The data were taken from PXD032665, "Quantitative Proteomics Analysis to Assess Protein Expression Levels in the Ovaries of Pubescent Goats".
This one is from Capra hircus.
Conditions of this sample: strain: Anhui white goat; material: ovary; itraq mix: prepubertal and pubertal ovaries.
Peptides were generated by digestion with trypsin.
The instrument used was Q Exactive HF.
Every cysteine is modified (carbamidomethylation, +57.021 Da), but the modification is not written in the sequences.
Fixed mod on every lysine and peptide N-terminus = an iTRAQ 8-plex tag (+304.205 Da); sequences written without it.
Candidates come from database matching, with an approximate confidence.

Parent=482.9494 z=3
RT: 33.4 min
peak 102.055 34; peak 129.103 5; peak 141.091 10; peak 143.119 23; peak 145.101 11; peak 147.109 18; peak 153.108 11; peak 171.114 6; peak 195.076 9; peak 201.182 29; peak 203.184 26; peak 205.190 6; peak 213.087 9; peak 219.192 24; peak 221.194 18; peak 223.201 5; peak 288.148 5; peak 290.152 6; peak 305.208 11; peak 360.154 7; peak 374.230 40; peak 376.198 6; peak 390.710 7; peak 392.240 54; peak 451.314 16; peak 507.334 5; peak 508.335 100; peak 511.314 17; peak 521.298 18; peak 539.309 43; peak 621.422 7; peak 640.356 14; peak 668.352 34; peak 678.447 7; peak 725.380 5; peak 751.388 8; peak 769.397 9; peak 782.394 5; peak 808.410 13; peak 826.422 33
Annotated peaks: 508.34 y2, 392.24 b1, 539.31 b2, 102.06 Imm-E, 668.35 b3, 826.42 b5, 521.30 b2-H2O, 511.31 a2, 451.31 y1, 640.36 a3, 808.41 b5-H2O, 305.21 tag ion, 769.40 b4, 751.39 b4-H2O, 678.45 y4, 621.42 y3
Likeliest peptide: SFETGIGK, high, 99%
Monoisotopic mass: 1445.8340 Da
Mass error: -5.2 ppm
Intensity explained: 59%
Bonds covered: 7 of 7
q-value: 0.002
From protein: Carnitine O-palmitoyltransferase 2, mitochondrial (CPT2, A0A452EJ15)
Protein positions: 86-93
Taxon: Capra hircus